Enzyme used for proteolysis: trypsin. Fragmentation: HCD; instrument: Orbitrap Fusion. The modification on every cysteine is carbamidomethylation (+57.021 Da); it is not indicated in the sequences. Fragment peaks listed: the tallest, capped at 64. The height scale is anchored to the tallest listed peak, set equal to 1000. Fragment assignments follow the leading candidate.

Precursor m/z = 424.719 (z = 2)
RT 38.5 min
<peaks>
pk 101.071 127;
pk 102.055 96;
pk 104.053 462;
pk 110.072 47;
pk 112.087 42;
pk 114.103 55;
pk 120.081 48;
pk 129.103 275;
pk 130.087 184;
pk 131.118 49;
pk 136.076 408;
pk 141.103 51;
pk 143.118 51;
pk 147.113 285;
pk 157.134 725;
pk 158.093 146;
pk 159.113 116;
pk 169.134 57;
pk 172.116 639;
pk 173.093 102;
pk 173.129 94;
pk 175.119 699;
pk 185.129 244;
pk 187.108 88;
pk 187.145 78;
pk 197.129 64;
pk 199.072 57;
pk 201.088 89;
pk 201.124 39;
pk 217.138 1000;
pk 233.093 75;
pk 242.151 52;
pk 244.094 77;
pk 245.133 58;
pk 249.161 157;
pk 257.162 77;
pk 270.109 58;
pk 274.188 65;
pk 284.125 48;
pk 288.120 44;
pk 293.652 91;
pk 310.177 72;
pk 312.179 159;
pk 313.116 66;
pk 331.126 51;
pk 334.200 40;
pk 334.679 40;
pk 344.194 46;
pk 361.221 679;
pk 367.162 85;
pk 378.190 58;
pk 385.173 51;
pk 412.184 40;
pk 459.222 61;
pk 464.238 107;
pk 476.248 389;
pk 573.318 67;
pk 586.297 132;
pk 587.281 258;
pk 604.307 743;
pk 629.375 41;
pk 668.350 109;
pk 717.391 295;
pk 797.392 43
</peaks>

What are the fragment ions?
y1 +R at 175.119; y2 +V at 274.188; y3 +S at 361.221; y4 +D at 476.248; y5 +Q at 604.307; y6 +L at 717.391; b2 +ML at 245.133; y1-NH3 at 158.093; y2-NH3 at 257.162; y3-NH3 at 344.194; y4-NH3 at 459.222; y5-H2O at 586.297; y5-NH3 at 587.281; y5-H2O++ at 293.652; a2 at 217.138; SV-CO internal at 159.113; SV internal at 187.108; LQ internal at 242.151; QD internal at 244.094; QDS-H2O internal at 313.116; QDS internal at 331.126; imm(Q) at 101.071; imm(M) at 104.053; imm(R-NH3) at 112.087

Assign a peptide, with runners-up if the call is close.
1) MLQDSVR, 0.99

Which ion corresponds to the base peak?
m/z 217.138 represents a2, namely the first 2 residues (ML), charge 1+, minus CO.